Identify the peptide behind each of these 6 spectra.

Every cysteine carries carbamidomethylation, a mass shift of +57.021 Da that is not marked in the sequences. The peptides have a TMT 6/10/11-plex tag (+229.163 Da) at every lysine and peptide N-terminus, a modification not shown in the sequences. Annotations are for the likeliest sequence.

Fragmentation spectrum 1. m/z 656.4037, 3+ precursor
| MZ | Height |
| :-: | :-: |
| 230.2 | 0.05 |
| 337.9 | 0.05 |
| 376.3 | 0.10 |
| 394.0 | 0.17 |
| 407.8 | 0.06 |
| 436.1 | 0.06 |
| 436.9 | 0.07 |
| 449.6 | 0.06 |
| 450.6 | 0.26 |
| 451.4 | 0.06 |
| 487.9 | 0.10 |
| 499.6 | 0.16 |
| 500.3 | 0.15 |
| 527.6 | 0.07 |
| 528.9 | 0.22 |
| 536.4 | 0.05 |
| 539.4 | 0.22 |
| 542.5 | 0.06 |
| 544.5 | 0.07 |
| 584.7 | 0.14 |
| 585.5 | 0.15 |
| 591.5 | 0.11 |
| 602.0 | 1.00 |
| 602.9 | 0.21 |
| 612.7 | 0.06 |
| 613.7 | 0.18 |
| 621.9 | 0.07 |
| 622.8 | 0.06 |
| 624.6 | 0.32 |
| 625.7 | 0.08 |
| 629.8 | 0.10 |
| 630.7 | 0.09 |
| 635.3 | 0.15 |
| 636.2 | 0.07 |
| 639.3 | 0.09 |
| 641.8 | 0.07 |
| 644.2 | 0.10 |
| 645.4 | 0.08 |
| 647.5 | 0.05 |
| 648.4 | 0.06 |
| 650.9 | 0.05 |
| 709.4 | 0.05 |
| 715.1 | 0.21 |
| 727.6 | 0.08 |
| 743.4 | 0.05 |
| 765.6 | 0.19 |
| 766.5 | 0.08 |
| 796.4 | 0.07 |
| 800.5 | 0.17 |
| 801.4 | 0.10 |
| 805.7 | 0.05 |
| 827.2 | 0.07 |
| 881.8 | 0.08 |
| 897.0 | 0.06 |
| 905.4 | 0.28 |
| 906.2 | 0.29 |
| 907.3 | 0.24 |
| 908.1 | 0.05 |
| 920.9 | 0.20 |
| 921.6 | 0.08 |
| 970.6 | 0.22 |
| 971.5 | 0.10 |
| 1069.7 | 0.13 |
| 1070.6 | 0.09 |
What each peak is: 376.3 [y1], 487.9 [b4^2], 539.4 [y2], 544.5 [b5^2], 602.0 [b6^2], 715.1 [b8^2], 765.6 [y4], 766.5 [y4 isotope], 805.7 [y9^2], 1069.7 [b5-H2O], 1070.6 [b5-H2O isotope]
Candidates, best first: {"QKVCLDIIYK": "confident"}
Elemental formula: C82[13C]12H158N17[15N]3O22S; Monoisotopic mass: 1966.1894 Da; Mass error: -0.1 ppm; Protein: DNA-dependent protein kinase catalytic subunit (PRKDC, P78527); Protein positions: 2432-2441; Organism: Homo sapiens; Observed mass: 1966.189 Da; Stretches of unproven order: K2-C4

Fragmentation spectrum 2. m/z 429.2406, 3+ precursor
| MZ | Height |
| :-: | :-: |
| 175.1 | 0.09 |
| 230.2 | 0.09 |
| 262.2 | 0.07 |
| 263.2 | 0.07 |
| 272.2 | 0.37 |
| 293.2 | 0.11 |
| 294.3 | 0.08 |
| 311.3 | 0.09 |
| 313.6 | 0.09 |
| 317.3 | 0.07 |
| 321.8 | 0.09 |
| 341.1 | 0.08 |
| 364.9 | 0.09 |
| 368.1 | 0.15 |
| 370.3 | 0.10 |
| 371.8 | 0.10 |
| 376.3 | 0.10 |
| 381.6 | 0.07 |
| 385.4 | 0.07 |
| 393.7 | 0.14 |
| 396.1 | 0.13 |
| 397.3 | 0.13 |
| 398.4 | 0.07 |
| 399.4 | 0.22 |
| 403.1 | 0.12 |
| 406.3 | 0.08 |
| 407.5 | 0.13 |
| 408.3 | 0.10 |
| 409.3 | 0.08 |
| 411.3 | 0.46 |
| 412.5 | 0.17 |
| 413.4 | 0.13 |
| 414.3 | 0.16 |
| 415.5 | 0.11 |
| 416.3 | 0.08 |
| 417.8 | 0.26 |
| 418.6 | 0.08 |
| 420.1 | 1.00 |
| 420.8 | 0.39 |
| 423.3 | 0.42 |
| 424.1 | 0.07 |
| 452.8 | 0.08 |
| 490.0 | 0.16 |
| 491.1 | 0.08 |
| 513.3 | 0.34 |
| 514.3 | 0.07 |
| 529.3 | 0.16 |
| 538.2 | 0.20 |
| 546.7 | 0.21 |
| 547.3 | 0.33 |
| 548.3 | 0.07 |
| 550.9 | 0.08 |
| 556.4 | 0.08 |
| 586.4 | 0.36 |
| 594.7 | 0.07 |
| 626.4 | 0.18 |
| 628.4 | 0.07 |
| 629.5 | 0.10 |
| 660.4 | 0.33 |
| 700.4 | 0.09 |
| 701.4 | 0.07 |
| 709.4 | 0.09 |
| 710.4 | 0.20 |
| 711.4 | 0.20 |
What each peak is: 175.1 [y1], 262.2 [y2], 317.3 [a1], 370.3 [y6^2], 420.8 [y7^2], 423.3 [p-H2O^3], 513.3 [y4], 514.3 [y4 isotope], 529.3 [b3-H2O], 547.3 [b3], 548.3 [b3 isotope], 556.4 [b8^2], 626.4 [y5], 660.4 [b4]
Candidates, best first: {"DTTIINHSR": "confident"}
Elemental formula: C51[13C]4H93N16[15N]O18; Monoisotopic mass: 1284.6989 Da; Mass error: +0.8 ppm; Protein: Angiomotin-like protein 1 (AMOTL1, Q8IY63); Protein positions: 713-721; Organism: Homo sapiens; Observed mass: 1284.700 Da; Stretches of unproven order: D1-T2, N6-H7

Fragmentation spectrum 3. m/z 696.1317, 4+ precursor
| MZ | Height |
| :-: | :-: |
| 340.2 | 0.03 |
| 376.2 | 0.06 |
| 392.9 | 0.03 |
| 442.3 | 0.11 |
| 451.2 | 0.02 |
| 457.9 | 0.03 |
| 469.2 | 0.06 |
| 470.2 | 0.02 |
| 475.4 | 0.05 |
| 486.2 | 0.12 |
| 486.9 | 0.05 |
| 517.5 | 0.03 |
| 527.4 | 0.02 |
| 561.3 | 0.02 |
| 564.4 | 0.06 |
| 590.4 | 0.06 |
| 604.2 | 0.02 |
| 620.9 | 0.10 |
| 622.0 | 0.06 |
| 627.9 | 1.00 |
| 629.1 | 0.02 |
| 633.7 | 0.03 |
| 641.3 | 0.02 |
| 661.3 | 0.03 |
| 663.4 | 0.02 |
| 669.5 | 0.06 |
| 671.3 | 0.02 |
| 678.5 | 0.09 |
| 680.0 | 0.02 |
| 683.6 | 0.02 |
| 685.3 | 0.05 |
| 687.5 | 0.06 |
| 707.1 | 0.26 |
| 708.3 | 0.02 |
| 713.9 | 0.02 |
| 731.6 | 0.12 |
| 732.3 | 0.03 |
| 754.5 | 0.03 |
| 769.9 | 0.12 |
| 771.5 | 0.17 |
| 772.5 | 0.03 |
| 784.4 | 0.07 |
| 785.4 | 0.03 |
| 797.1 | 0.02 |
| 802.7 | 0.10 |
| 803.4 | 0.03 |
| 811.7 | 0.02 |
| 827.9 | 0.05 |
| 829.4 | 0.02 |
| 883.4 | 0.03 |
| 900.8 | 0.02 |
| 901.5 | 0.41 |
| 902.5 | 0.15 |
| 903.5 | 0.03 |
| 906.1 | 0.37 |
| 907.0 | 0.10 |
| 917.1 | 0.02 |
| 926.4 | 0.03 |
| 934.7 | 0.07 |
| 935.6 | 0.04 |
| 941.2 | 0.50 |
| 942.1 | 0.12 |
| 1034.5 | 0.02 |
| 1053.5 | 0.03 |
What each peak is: 376.2 [y1], 475.4 [y2], 486.2 [y7^2], 590.4 [y3], 620.9 [y9^2 or b10^2], 627.9 [y15^3], 678.5 [y10^2], 707.1 [y11^2], 771.5 [y12^2 or b13^2], 802.7 [b6], 901.5 [b7], 902.5 [b7 isotope], 906.1 [b15^2], 934.7 [b16^2], 941.2 [y15^2]
Candidates, best first: {"GEIDASVPELEGDLRGPQVDVK": "confident"}
Elemental formula: C115[13C]8H203N29[15N]2O41; Monoisotopic mass: 2780.4962 Da; Mass error: +0.5 ppm; Protein: Neuroblast differentiation-associated protein AHNAK (AHNAK, Q09666); Protein positions: 1797-1818; Organism: Homo sapiens; Observed mass: 2780.498 Da; Stretches of unproven order: G1-S6, P8-E11, D13-R15, P17-V19

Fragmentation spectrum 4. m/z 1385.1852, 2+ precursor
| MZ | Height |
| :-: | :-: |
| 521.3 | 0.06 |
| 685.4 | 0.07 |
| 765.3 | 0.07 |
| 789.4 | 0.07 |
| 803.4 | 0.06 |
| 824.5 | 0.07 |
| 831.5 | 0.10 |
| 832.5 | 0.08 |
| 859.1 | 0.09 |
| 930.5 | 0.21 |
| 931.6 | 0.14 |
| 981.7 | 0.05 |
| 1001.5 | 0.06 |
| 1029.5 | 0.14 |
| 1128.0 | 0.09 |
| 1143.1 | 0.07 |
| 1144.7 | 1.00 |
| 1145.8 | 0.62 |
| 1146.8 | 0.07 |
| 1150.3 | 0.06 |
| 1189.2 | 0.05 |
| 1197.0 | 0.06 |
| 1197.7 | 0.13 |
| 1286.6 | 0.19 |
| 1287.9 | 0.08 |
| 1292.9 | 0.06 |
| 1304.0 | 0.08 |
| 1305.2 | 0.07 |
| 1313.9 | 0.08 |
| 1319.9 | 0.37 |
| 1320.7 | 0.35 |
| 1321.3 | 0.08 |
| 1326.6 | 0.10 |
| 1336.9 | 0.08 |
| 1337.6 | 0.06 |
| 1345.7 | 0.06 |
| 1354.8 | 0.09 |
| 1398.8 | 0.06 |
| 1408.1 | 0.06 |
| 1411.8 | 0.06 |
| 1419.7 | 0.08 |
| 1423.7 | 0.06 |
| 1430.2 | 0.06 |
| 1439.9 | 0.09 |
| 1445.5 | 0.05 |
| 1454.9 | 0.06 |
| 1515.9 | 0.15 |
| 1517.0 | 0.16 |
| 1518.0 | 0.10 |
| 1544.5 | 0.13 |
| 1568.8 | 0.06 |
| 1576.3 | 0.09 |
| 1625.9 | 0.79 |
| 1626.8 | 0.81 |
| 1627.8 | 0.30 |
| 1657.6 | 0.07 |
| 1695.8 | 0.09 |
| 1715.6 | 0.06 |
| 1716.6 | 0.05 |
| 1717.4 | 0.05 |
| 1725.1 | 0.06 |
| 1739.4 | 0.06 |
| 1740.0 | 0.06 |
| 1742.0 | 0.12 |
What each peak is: 521.3 [b2], 789.4 [y6], 803.4 [a4], 831.5 [b4], 930.5 [b5], 931.6 [b5 isotope], 1001.5 [a6], 1029.5 [b6], 1144.7 [b7], 1145.8 [b7 isotope], 1189.2 [y19^2], 1197.7 [y9], 1326.6 [y10], 1354.8 [b9-H2O], 1625.9 [y13], 1626.8 [y13 isotope]
Candidates, best first: {"YQYFVVDPMAEYNMPQYILR": "confident"}
Elemental formula: C127[13C]4H190N27[15N]O34S2; Monoisotopic mass: 2768.3545 Da; Mass error: +0.5 ppm; Observed mass: 2768.356 Da; Stretches of unproven order: Y3-F4, P8-A10, Y12-M14, P15-R20

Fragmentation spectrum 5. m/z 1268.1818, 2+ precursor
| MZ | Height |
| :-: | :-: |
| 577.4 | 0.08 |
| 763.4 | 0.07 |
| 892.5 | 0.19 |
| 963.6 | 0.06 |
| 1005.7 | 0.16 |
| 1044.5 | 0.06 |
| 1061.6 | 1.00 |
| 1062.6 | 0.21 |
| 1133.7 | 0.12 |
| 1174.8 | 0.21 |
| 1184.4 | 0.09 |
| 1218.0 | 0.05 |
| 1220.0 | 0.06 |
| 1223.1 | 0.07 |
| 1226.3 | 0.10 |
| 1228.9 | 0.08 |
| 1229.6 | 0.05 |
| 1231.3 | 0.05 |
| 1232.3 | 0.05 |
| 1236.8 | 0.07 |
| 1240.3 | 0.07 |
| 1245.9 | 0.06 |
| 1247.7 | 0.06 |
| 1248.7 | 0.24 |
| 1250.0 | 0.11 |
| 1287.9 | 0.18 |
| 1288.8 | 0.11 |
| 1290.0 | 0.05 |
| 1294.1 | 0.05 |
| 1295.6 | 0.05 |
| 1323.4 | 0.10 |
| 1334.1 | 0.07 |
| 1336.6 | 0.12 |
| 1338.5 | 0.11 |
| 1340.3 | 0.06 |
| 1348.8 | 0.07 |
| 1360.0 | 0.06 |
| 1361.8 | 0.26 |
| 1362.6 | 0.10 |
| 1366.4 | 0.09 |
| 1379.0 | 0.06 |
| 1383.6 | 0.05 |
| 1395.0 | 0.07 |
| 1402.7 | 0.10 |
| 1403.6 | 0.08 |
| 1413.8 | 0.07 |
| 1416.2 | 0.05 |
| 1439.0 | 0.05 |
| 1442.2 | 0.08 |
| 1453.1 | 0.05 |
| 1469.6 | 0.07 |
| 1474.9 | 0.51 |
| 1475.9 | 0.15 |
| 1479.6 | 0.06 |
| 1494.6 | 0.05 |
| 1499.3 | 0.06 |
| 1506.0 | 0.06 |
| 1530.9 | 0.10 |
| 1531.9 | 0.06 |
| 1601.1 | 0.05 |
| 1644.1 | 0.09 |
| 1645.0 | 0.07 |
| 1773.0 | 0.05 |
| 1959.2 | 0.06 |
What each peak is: 577.4 [b3], 763.4 [b4], 892.5 [b5], 1005.7 [b6], 1061.6 [y9], 1062.6 [y9 isotope], 1133.7 [b7], 1174.8 [y10], 1248.7 [b8], 1287.9 [y11], 1288.8 [y11 isotope], 1361.8 [b9], 1402.7 [y12], 1403.6 [y12 isotope], 1474.9 [b10], 1475.9 [b10 isotope], 1530.9 [y13], 1531.9 [y13 isotope], 1644.1 [y14], 1645.0 [y14 isotope], 1773.0 [y15], 1959.2 [y16]
Candidates, best first: {"SIFWELQDIIPFGNNPIFR": "fairly confident"}
Elemental formula: C119[13C]4H180N27[15N]O30; Monoisotopic mass: 2534.3525 Da; Mass error: -1.3 ppm; Protein: Delta(24)-sterol reductase (DHCR24, Q15392); Protein positions: 334-352; Organism: Homo sapiens; Observed mass: 2534.349 Da; Stretches of unproven order: S1-F3, P11-R19

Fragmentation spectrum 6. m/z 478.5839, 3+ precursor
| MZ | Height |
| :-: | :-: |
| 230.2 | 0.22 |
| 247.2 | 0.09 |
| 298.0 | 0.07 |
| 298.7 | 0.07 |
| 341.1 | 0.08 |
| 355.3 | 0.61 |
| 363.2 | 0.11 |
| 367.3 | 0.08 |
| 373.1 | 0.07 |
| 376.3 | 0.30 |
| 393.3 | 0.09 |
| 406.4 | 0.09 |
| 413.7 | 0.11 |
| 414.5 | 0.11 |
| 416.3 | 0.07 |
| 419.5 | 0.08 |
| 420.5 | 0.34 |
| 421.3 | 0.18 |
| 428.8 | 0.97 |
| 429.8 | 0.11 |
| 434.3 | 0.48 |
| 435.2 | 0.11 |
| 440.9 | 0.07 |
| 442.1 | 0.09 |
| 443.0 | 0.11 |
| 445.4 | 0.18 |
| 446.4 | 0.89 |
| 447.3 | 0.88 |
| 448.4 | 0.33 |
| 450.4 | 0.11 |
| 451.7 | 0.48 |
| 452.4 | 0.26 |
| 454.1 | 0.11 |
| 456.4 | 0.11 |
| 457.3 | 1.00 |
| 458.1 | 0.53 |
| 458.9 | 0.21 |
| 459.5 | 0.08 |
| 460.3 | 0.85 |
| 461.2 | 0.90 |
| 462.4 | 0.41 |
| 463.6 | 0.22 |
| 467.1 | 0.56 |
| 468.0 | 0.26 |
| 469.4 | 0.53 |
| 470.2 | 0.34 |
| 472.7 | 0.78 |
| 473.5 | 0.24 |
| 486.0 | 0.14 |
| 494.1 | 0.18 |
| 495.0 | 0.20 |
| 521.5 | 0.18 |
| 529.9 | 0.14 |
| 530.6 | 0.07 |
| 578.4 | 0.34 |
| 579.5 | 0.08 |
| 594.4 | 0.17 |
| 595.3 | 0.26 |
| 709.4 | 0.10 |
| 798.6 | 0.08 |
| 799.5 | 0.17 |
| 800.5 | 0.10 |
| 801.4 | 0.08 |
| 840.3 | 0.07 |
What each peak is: 355.3 [b4^2], 363.2 [y4^2], 367.3 [b1], 376.3 [y1], 420.5 [y5^2], 428.8 [b5^2], 472.7 [p-H2O^3], 494.1 [b6^2], 529.9 [b7^2], 578.4 [y3], 579.5 [y3 isotope], 595.3 [b3], 709.4 [b4]
Candidates, best first: {"HNNNM(+15.99)MAK": "fairly confident", "HNNNMM(+15.99)AK": "doubtful"}
Elemental formula: C53[13C]8H102N16[15N]2O17S2; Monoisotopic mass: 1432.7321 Da; Mass error: -1.5 ppm; Protein: Cytospin-B (SPECC1, Q5M775); Protein positions: 528-535; Organism: Homo sapiens; Observed mass: 1432.730 Da; Stretches of unproven order: none

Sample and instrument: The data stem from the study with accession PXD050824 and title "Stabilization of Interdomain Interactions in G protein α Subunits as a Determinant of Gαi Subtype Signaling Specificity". The sample was taken from Homo sapiens. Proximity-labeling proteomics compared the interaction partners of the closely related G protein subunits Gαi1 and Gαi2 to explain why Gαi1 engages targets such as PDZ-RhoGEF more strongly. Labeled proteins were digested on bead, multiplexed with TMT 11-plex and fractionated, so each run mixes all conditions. The proteins were cleaved with trypsin. The spectra come from Orbitrap Fusion, and fragmentation was by CID. Low-resolution MS/MS; allow 0.5 m/z on fragment masses.